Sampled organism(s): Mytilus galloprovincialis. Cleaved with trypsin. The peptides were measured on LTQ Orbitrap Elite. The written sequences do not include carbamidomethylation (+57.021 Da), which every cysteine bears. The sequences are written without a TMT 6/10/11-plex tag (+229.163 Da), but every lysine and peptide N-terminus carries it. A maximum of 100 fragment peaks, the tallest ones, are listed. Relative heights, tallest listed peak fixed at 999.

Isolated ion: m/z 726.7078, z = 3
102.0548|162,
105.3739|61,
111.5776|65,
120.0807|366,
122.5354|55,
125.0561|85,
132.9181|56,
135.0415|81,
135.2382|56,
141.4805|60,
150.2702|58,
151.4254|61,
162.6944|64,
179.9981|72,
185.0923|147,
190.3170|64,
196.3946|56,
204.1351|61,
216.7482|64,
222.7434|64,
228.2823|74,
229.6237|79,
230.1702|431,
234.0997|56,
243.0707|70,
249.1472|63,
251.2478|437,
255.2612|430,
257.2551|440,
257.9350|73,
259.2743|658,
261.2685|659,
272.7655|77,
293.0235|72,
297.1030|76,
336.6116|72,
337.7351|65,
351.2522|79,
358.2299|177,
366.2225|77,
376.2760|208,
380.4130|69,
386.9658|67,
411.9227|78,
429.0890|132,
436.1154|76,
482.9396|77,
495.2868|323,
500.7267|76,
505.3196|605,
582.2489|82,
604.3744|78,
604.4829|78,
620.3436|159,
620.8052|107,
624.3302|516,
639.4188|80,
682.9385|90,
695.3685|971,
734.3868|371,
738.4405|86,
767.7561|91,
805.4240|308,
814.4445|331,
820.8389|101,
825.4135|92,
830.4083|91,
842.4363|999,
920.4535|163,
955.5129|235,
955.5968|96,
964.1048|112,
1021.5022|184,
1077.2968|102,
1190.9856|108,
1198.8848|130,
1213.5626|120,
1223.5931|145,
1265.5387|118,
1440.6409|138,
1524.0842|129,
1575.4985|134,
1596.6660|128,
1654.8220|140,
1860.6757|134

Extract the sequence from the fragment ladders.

Precursor m/z 726.7078 at 3+ works out to 2177.102 Da neutral mass.

y series read C-terminus first; origin at water plus a proton (19.018):
y1 376.2760: +357.2582 = K(+229.16)
y2 505.3196: +129.0436 = E
y3 620.3436: +115.0240 = D
y4 734.3868: +114.0432 = N
y5 805.4240: +71.0372 = A
y6 920.4535: +115.0295 = D
y7 1021.5022: +101.0487 = T
y9 1223.5931: +202.0909 = possibly A + M, or T + T
Remainder from the last y ion to MH+: 954.52 = residues not identified by this step

The b-ion series, read from the N-terminus, with a start of 1.007 (one proton):
b1 358.2299: +357.2226 = Q with the terminal +229.16
b2 495.2868: +137.0569 = H
b3 624.3302: +129.0434 = E
b4 695.3685: +71.0383 = A
b5 842.4363: +147.0678 = F
b6 955.5129: +113.0766 = L/I

From these steps alone: QHEAFL{202.0909}TDANDEK. Any L could be I.

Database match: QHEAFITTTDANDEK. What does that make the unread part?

Gap 202.0909 -> TT (202.095)
Peptide mass: 2177.101 Da (calculated).

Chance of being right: 0.99
Identified fragments: 102.0548 -> E immonium | 120.0807 -> F immonium | 230.1702 -> intact tag | 358.2299 -> b1+ | 376.2760 -> y1+ | 495.2868 -> b2+ | 505.3196 -> y2+ | 620.3436 -> y3+ | 624.3302 -> b3+ | 695.3685 -> b4+ | 734.3868 -> y4+ | 805.4240 -> y5+ | 814.4445 -> a5+ | 825.4135 -> b5-NH3+ | 842.4363 -> b5+ | 920.4535 -> y6+ | 955.5129 -> b6+ | 1021.5022 -> y7+ | 1223.5931 -> y9+